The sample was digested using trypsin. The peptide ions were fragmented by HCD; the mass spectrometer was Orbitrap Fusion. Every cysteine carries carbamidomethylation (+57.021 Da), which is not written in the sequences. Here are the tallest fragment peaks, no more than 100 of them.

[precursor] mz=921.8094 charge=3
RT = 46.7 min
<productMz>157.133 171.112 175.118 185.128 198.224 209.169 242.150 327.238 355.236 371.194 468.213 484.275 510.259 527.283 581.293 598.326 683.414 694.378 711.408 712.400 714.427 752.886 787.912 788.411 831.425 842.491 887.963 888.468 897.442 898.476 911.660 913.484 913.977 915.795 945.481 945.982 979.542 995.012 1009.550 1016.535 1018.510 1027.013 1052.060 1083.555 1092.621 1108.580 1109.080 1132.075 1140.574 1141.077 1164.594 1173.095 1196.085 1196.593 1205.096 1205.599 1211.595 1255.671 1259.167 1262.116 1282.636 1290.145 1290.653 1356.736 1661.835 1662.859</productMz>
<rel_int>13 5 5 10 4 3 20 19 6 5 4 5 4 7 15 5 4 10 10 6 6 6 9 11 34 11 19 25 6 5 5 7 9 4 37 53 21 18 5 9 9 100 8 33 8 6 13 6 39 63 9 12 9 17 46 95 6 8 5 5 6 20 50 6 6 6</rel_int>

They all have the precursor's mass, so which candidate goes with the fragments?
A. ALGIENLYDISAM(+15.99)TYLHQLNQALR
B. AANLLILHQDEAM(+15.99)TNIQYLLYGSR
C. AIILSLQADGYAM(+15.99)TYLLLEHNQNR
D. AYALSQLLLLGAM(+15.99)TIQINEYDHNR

A, sequence ALGIENLYDISAM(+15.99)TYLHQLNQALR. b and y ion matches: 23 for A, 2 for B, 3 for C and 2 for D.

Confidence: secure
Peaks accounted for:
157.13 a2
171.11 int LG
175.12 y1
185.13 b2
242.15 b3
327.24 a4
355.24 b4
484.28 b5
581.29 b6-NH3
598.33 b6
694.38 b7-NH3
711.41 b7
714.43 y6
787.91 y13^2+
788.41 y13^2+ isotope
831.43 y14^2+
842.49 y7
887.96 y15^2+
888.47 y15^2+ isotope
913.48 y16-CH4SO^2+
915.80 prec-H2O^3+
945.48 y16^2+
945.98 y16^2+ isotope
979.54 y8
995.01 y17-CH4SO^2+
1018.51 y17-NH3^2+
1027.01 y17^2+
1083.56 y18^2+
1092.62 y9
1108.58 y19-CH4SO^2+
1109.08 y19-CH4SO^2+ isotope
1132.08 y19-NH3^2+
1140.57 y19^2+
1141.08 y19^2+ isotope
1173.10 y20-CH4SO^2+
1196.09 y20-H2O^2+
1196.59 y20-NH3^2+
1205.10 y20^2+
1205.60 y20^2+ isotope
1255.67 y10
1290.15 y22^2+
1290.65 y22^2+ isotope
1356.74 y11
1661.84 y14